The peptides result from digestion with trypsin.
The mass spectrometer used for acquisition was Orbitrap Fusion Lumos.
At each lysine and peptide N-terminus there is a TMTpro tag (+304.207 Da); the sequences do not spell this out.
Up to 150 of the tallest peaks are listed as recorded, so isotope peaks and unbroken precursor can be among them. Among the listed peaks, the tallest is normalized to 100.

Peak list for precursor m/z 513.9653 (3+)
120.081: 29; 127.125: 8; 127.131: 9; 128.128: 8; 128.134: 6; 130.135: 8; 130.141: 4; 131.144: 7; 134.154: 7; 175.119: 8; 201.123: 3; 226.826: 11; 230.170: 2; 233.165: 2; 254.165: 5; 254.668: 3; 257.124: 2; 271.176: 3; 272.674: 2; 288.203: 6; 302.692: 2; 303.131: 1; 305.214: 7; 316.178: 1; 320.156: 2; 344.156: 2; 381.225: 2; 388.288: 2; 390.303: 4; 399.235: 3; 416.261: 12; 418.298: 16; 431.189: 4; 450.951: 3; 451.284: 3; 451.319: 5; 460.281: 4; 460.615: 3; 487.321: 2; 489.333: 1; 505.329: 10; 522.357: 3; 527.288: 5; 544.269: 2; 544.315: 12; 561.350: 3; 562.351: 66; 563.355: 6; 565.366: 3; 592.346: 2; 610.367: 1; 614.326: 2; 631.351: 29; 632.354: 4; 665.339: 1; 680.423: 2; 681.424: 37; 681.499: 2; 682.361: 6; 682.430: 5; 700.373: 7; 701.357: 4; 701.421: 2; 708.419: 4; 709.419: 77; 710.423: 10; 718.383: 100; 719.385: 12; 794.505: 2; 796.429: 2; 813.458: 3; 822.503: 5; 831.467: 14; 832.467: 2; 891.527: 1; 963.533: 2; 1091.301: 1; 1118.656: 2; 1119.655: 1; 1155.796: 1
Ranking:
* LSGFISSQQIR (0.99)
Elemental formula: C62[13C]7H115N17[15N]2O20 | Theoretical neutral mass: 1538.8741 Da | Precursor mass error: -0.0 ppm | Order taken from the database: none
Peak identities:
  718.38 y6
  709.42 b4
  562.35 b3
  681.42 a4
  631.35 y5
  120.08 immonium F
  418.30 b1
  831.47 y7
  719.39 y6 iso1
  544.32 y4
  416.26 y3
  505.33 b2
  710.42 b4 iso1
  127.13 reporter ion
  175.12 y1
  130.14 reporter ion
  128.13 reporter ion
  127.13 reporter ion
  131.14 reporter ion
  305.21 whole tag
  700.37 y6-18
  134.15 reporter ion
  128.13 reporter ion
  563.36 b3 iso1
  288.20 y2
  822.50 b5
  527.29 y4-17
  682.43 a4 iso1
  390.30 a1
  130.14 reporter ion
  701.36 y6-17
  632.35 y5 iso1
  431.19 int(SSQQ)
  399.24 y3-17
  271.18 y2-17
  201.12 int(IS)
  813.46 y7-18
  832.47 y7 iso1
  614.33 y5-17
  487.32 b2-18
  257.12 int(QQ)
  344.16 int(SQQ)
  794.51 a5
  303.13 int(SSQ)
  316.18 y5^2
  891.53 b6-18